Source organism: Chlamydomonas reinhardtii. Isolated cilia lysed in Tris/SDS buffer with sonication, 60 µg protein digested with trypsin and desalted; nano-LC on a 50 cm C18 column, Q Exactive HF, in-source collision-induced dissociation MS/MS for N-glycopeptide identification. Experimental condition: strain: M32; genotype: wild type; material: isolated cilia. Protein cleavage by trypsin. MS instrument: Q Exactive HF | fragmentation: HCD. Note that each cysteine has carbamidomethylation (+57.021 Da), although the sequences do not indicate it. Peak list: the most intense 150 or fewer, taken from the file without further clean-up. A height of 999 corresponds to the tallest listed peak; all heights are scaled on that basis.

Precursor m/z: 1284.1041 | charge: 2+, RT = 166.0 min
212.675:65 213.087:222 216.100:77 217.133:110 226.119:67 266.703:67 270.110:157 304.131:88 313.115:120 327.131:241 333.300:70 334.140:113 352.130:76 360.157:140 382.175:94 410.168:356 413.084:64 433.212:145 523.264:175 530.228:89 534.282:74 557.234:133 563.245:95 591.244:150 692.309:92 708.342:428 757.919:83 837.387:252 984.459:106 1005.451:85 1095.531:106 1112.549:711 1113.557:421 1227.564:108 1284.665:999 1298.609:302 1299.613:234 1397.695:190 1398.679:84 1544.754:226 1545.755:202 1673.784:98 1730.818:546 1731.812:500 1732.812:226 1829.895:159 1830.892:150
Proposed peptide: FPDGGTYVGEFVADKFEGQGQYR (prob. 99%)
PTMs: none
Molecular formula: C117H163N29O37
Calculated mass: 2566.1765 Da
Precursor error: +6.7 ppm
Bond coverage: 13 of 22
Protein's organism: Chlamydomonas reinhardtii
Residues whose order the peaks leave open: F1-D3, G4-Y7, G18-Q19, G20-R23
Matched peaks: internal PD (213.087) | internal GGT (216.100) | a2 (217.133) | internal PDG (270.110) | internal PDGG (327.131) | internal GEF (334.140) | b3 (360.157) | internal VGEF (433.212) | y4 (523.264) | b6-H2O (557.234) | internal PDGGTY (591.244) | y6 (708.342) | b8 (837.387) | y8 (984.459) | b10-H2O (1005.451) | y9-NH3 (1095.531) | y9 (1112.549) | y9 M+1 (1113.557) | y10 (1227.564) | y11 (1298.609) | y11 M+1 (1299.613) | y12 (1397.695) | y13 (1544.754) | y13 M+1 (1545.755) | y14 (1673.784) | b16 (1730.818) | b16 M+1 (1731.812) | b16 M+2 (1732.812) | y16 (1829.895) | y16 M+1 (1830.892)